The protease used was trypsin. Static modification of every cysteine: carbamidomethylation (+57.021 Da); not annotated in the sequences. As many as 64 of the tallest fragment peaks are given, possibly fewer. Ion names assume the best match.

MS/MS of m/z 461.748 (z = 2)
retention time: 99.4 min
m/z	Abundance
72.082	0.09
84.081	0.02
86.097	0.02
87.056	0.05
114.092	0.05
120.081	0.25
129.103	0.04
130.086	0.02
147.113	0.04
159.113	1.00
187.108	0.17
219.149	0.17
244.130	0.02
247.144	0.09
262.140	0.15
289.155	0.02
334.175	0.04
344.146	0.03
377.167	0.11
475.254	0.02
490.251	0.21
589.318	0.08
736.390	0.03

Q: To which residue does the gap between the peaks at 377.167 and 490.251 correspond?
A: Delta = 113.084; match: leucine or isoleucine (L/I) (residue mass 113.084).

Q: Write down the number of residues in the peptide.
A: 8 amino acid residues.

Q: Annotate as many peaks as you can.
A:
y1: 147.113
y2: 262.140
y3: 377.167
y4: 490.251
y5: 589.318
y6: 736.390
b2: 187.108
b3: 334.175
y1-H2O: 129.103
y1-NH3: 130.086
y2-H2O: 244.130
a2: 159.113
int VF-CO: 219.149
int VF: 247.144
int LDD: 344.146
int FVLD: 475.254
immonium V: 72.082
immonium K-NH3: 84.081
immonium L/I: 86.097
immonium F: 120.081

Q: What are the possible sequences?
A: SVFVLDDK
Assignment confidence: 99%

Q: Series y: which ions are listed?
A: y1, y2, y3, y4, y5 and y6.

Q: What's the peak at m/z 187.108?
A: m/z 187.108: b2, the first 2 residues (SV), charge 1+.

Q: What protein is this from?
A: Thiol peroxidase (tpx, O25151, Helicobacter pylori), residues 133 to 140.

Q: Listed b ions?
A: b2 and b3.